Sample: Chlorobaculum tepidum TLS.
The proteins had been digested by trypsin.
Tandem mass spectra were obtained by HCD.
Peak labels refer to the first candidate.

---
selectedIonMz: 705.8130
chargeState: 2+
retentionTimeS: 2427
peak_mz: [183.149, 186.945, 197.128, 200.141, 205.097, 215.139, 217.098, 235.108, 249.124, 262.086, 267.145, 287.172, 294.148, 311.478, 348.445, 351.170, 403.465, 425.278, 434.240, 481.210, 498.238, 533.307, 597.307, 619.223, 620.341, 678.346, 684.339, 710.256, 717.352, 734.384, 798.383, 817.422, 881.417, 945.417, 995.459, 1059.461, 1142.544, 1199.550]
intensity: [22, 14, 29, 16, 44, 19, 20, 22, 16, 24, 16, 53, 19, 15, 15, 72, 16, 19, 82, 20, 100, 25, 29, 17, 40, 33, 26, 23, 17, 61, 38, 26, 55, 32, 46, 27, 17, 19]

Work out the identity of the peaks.
y2 +M(ox)K (294.148), y3 +G (351.170), y4 +F (498.238), y5 +V (597.307), y6 +S (684.339), y7 +N (798.383), y8 +M(ox) (945.417), y9 +N (1059.461), b2 +FG (205.097), y3-CH4SO (287.172), y4-CH4SO (434.240), y4-NH3 (481.210), y5-CH4SO (533.307), y6-CH4SO (620.341), y7-CH4SO (734.384), y8-CH4SO (881.417), y9-CH4SO (995.459), y11-CH4SO (1199.550), b6-NH3 (710.256)

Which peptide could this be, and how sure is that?
FGFNM(ox)NSVFGM(ox)K
Probability correct: 99%

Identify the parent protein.
Acyloxyacyl hydrolase (CT2270, Q8KA97), residues 66 to 77.

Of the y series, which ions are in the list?
y2, y3, y4, y5, y6, y7, y8 and y9.

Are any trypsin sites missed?
None present.